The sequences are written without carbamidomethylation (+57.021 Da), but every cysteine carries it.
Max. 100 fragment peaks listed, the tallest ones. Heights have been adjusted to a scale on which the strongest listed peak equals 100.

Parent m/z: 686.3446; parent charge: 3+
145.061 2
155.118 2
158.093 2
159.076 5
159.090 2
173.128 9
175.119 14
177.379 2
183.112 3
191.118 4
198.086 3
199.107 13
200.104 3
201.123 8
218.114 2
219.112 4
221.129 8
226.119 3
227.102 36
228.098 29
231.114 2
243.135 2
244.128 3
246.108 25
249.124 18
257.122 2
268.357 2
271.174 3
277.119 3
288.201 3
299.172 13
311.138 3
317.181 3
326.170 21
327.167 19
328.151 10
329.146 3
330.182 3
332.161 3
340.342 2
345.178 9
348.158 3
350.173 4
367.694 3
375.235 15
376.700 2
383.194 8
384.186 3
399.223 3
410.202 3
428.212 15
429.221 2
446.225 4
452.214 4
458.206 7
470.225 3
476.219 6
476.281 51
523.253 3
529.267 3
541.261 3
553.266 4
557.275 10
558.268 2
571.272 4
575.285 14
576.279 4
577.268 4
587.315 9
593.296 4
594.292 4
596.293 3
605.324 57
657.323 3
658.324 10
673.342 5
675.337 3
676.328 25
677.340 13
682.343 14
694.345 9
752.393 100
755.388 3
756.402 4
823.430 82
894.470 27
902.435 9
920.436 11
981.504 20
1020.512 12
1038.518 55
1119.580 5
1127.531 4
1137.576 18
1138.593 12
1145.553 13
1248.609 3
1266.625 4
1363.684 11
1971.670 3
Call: SGTVTFTPEVGSAAFETSLR (confidence 0.99)
Modifications: none; Chemical formula: C90H141N23O32; Calculated monoisotopic mass: 2056.0113 Da; Share of listed intensity explained: 84%; Protein: Uncharacterized protein (Bd2212, Q6ML11); Residues: 472-491; Taxon: Bdellovibrio bacteriovorus; Residues whose order the peaks leave open: S1-G2
Ion assignments:
mz,ion
145.06,b2
158.09,y1-NH3
159.08,int GT
173.13,int TV-CO
175.12,y1
183.11,int TV-H2O
191.12,int AF-CO
199.11,int TP
201.12,int TV
218.11,a3
219.11,int AF
221.13,int TF-CO
226.12,int VGS-H2O
227.10,int PE
228.10,b3-H2O
231.11,int TF-H2O
244.13,int VGS
246.11,b3
249.12,int TF
271.17,y2-NH3
277.12,int FE
288.20,y2
317.18,a4
326.17,int PEV
327.17,b4-H2O
328.15,int TPE
332.16,int TFT-H2O
345.18,b4
348.16,int AFE
350.17,int TFT
367.69,y6-H2O 2+
375.24,y3
376.70,y6 2+
383.19,int PEVG
428.21,b5-H2O
446.23,b5
470.23,int PEVGS
476.28,y4
541.26,int PEVGSA
575.29,b6-H2O
587.32,y5-H2O
593.30,b6
605.32,y5
673.34,y13-H2O 2+
676.33,b7-H2O
682.34,y13 2+
694.35,b7
752.39,y6
823.43,y7
894.47,y8
902.44,b9-H2O
920.44,b9
981.50,y9
1020.51,y10-H2O
1038.52,y10
1119.58,y11-H2O
1137.58,y11
1145.55,b12-H2O
1248.61,y12-H2O
1266.63,y12
1363.68,y13

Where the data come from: Conditions of this sample: organism: Bdellovibrio bacteriovorus; material: cells; extract: whole cell extract; method: Q Exactive, HCD, 120 min gradient. Proteins were cut into peptides with trypsin. Fragmentation was carried out by HCD.